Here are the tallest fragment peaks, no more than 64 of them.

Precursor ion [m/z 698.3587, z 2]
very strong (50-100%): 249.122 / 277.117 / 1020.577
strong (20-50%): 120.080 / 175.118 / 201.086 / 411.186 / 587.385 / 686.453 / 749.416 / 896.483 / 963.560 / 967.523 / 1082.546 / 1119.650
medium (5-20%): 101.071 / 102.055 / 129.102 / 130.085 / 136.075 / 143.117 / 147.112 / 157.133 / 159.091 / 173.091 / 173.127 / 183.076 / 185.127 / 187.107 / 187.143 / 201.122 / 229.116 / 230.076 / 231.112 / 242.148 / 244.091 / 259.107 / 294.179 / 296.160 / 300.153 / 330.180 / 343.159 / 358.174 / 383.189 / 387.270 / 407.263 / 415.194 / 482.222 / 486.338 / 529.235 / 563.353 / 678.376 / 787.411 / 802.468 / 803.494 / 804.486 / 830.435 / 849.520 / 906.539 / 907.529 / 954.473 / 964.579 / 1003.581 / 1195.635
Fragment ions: 147.11 (y1 +K), 294.18 (y2 +F), 407.26 (y3 +I), 563.35 (y5 +GV), 678.38 (y6 +D), 749.42 (y7 +A), 896.48 (y8 +F), 967.52 (y9 +A), 1082.55 (y10 +D), 1195.64 (y11 +L), 201.09 (b2 +EA), 129.10 (y1-18), 130.09 (y1-17), 183.08 (b2-18), 296.16 (b3-18), 411.19 (b4-18), 482.22 (b5-18), 102.06 (a1), 173.09 (a2), 244.09 (internal ADG), 300.15 (internal ALD), 343.16 (internal ADGV), 120.08 (Imm-F)
ID: EALDAFADGVIFK
ID confidence: very high, 99%
Backbone bonds with an ion: 10 of 12; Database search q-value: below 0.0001; Measured neutral mass: 1394.703 Da; Order taken from the database: E1-A2, G9-V10
Probable co-eluting peptide: EFVGGGYVTVLVR, charge 2, m/z 698.38; its peaks: 175.12 (y1), 277.12 (b2), 387.27 (y3), 486.34 (y4), 587.39 (y5), 686.45 (y6), 849.52 (y7), 906.54 (y8), 963.56 (y9), 1020.58 (y10), 1119.65 (y11)

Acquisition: The sample: organism: Synechococcus; treatment: cyanophage infection. Proteolysis was carried out with trypsin. Spectra were recorded on Q Exactive using HCD fragmentation.